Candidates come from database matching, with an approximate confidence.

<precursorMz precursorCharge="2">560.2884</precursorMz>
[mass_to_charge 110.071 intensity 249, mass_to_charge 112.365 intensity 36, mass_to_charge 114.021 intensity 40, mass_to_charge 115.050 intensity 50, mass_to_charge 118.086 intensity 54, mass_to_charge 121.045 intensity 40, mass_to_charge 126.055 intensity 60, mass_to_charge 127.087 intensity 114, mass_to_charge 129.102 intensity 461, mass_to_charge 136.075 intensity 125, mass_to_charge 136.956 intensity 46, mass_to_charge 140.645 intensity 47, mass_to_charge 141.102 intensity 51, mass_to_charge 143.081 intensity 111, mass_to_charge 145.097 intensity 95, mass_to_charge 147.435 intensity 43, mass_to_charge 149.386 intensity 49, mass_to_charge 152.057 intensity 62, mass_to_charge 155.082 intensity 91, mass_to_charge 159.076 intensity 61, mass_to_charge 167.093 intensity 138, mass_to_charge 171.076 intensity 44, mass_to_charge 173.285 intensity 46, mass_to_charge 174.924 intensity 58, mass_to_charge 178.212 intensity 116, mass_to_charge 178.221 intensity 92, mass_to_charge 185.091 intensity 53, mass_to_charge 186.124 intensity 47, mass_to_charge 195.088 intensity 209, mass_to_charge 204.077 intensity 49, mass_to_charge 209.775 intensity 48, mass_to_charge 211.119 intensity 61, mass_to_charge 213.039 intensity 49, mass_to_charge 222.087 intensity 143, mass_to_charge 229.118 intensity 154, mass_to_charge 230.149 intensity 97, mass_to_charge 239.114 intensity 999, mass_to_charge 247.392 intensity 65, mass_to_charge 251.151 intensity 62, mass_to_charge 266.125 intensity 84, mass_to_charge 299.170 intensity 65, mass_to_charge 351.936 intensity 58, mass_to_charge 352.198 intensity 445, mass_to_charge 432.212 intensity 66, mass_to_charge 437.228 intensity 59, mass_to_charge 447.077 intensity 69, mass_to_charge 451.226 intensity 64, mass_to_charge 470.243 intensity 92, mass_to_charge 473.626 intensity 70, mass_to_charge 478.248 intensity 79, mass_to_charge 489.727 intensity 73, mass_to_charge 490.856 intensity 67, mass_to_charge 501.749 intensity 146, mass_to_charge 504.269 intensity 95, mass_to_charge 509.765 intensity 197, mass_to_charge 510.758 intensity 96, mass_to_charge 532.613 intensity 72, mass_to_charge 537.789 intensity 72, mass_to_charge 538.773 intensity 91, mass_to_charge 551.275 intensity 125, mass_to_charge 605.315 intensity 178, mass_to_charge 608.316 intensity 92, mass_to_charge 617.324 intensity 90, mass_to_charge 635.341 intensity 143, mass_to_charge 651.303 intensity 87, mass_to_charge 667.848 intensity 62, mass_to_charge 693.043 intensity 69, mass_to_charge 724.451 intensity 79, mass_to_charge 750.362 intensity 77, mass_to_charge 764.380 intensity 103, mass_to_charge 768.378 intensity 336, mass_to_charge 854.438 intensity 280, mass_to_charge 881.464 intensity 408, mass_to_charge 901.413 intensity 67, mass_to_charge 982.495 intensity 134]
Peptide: THIYTKEEV, confident, 99%
PTMs: none
Formula: C50H78N12O17
Intensity explained: 42%
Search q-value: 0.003
Order not shown by the fragments: K6-E7
Fragment assignments: {"y1": 118.086, "y4": 504.269, "y5": 605.315, "y6": 768.378, "y7": 881.464, "y8 2+": 509.765, "b2": 239.114, "b3": 352.198, "b7 2+": 437.228, "b8 2+": 501.749, "y2-H2O": 229.118, "y6-H2O": 750.362, "a2": 211.119, "TK internal": 230.149, "HI internal": 251.151, "imm. H": 110.071, "imm. Y": 136.075}

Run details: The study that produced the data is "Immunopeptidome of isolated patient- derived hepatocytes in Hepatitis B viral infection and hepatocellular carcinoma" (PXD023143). The material is from Homo sapiens. These peptides were analyzed without prior protease digestion. Mass spectrometer: Orbitrap Fusion Lumos. Fragmentation method: HCD.